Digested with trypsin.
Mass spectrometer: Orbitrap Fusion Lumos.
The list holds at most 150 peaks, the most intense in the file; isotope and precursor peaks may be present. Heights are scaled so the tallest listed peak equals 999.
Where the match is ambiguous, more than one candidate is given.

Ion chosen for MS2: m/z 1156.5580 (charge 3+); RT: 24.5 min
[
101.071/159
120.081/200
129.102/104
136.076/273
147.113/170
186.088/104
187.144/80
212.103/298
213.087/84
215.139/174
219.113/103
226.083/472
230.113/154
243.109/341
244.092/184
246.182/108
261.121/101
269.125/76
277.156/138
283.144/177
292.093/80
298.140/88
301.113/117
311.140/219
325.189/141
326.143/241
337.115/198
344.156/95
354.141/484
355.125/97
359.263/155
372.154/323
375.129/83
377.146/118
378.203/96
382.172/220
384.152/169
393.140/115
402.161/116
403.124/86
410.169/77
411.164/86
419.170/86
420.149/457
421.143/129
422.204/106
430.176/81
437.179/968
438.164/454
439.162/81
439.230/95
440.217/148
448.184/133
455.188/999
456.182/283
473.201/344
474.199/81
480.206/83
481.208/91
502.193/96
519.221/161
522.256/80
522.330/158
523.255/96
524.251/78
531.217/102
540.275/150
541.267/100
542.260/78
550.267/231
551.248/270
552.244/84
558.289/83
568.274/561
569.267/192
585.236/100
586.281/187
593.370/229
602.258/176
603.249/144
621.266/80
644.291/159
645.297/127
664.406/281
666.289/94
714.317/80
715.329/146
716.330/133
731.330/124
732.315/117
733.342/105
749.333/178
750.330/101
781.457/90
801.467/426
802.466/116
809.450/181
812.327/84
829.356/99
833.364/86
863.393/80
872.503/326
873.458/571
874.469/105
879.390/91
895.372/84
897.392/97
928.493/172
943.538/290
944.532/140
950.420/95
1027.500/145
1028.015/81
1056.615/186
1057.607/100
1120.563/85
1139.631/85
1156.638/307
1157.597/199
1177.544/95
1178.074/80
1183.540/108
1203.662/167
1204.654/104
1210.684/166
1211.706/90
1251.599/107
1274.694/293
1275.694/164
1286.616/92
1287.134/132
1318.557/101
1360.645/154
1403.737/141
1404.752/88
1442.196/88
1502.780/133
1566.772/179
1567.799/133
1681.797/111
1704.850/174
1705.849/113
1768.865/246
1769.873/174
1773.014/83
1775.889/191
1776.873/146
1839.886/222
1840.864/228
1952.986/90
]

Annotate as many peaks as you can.
147.113 [y1+ +K] | 246.182 [y2+ +V] | 359.263 [y3+ +L] | 522.330 [y4+ +Y] | 593.370 [y5+ +A] | 664.406 [y6+ +A] | 801.467 [y7+ +H] | 872.503 [y8+ +A] | 943.538 [y9+ +A] | 1056.615 [y10+ +L] | 1203.662 [y11+ +M[Oxidation]] | 1274.694 [y12+ +A] | 1403.737 [y13+ +E] | 1566.772 [y14+ +Y] | 1681.797 [y15+ +D] | 1768.865 [y16+ +S] | 1839.886 [y17+ +A] | 1952.986 [y18+ +I] | 1027.500 [y19++ +T] | 1286.616 [y24++] | 244.092 [b2+ +EN] | 372.154 [b3+ +Q] | 473.201 [b4+ +T] | 586.281 [b5+ +I] | 749.333 [b6+ +Y] | 129.102 [y1-H2O+] | 1775.889 [y17-CH4SO+] | 226.083 [b2-H2O+] | 354.141 [b3-H2O+] | 355.125 [b3-NH3+] | 455.188 [b4-H2O+] | 568.274 [b5-H2O+] | 569.267 [b5-NH3+] | 731.330 [b6-H2O+] | 732.315 [b6-NH3+] | 879.390 [b7-NH3+] | 950.420 [b8-NH3+] | 344.156 [a3+] | 558.289 [a5+] | 186.088 [internal-NA] | 187.144 [internal-TI-CO] | 212.103 [internal-QT-H2O] | 215.139 [internal-TI] | 219.113 [internal-FA] | 230.113 [internal-QT] | 243.109 [internal-NQ] | 277.156 [internal-IY] | 283.144 [internal-YF-CO] | 301.113 [internal-DNA] | 311.140 [internal-YF] | 377.146 [internal-FDN] | 378.203 [internal-TIY] | 402.161 [internal-DNAT] | 448.184 [internal-AFDN] | 481.208 [internal-FAFD] | 101.071 [imm Q] | 120.081 [imm F] | 136.076 [imm Y] | 802.466 [y7+ isotope] | 1275.694 [y12+ isotope] | 1404.752 [y13+ isotope] | 1769.873 [y16+ isotope]

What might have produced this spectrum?
ENQTIYFAFDNATIASDYEAM[Oxidation]LAAHAAYLVK
Probability: 0.99

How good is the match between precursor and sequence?
Theoretical m/z = 1156.5537, thus error = +3.8 ppm.

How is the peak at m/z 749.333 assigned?
The signal at m/z 749.333 is annotated b6+: the first 6 residues (ENQTIY), charge 1+.